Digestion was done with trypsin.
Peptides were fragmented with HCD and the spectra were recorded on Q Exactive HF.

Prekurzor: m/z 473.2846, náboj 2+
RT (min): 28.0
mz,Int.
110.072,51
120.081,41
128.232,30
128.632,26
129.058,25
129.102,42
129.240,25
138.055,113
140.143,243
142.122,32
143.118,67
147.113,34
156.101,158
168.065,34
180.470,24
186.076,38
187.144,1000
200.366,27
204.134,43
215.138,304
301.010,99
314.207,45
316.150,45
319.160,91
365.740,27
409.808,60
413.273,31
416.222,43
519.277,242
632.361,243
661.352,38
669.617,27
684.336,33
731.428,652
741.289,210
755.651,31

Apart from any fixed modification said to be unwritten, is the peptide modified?
Yes, this peptide carries lactylation on K5.

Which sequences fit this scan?
TIVIK(+72.02)DGK
Certainty: strong
Also possible: n/a

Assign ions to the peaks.
129.102 (y1-18) | 147.113 (y1) | 187.144 (a2) | 204.134 (y2) | 215.138 (b2) | 314.207 (b3) | 316.150 (internal-K(+72.02)D) | 319.160 (y3) | 413.273 (internal-VIK(+72.02)) | 519.277 (y4) | 632.361 (y5) | 731.428 (y6)

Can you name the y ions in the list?
y1, y2, y3, y4, y5 and y6.

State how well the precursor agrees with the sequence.
A theoretical m/z of 473.2844 puts the error at +0.4 ppm.

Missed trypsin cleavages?
It has none.

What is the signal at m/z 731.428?
m/z 731.428 represents y6, namely the last 6 residues (VIKDGK), charge 1+.